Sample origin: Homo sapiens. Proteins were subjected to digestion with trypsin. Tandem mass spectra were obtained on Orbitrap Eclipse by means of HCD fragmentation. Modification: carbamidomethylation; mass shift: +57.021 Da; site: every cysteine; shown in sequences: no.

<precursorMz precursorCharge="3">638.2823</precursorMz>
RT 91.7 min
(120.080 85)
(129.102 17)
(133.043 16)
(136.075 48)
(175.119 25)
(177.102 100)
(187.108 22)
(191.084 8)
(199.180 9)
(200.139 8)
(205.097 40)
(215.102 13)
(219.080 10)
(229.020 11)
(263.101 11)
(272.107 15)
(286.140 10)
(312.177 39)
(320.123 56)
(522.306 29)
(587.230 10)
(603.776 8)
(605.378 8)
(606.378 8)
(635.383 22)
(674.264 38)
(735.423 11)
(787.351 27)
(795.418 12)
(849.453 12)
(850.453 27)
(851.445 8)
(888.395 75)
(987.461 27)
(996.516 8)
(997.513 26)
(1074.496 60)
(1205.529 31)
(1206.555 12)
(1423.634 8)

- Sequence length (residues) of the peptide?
  17 residues.

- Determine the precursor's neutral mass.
  By the relation M = (m/z − 1.00728) × 3, M is 1911.825 Da.

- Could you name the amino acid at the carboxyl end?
  R, arginine.

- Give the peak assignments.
    175.119 y1
  312.177 y2
  587.230 y4
  674.264 y5
  787.351 y6
  888.395 y7
  987.461 y8
  1074.496 y9
  1205.529 y10
  205.097 b2
  320.123 b3
  177.102 a2
  187.108 SV internal
  191.084 SM-CO internal
  215.102 DV internal
  219.080 SM internal
  263.101 FD internal
  286.140 DVA internal
  120.080 immonium F
  133.043 immonium C(cam)

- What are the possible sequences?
  GFDVASMMSVTLSCDHR
Chance of being right: 99%
Alternatives: -

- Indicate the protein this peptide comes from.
  Dihydrolipoyllysine-residue acetyltransferase component of pyruvate dehydrogenase complex, mitochondrial (DLAT, P10515), residues 605 to 621.

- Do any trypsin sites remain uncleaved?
  Zero.

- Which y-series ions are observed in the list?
  y1, y2, y4, y5, y6, y7, y8, y9 and y10.

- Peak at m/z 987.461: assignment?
  m/z 987.461 is assigned as y8, that is, the last 8 residues (VTLSCDHR), charge 1+.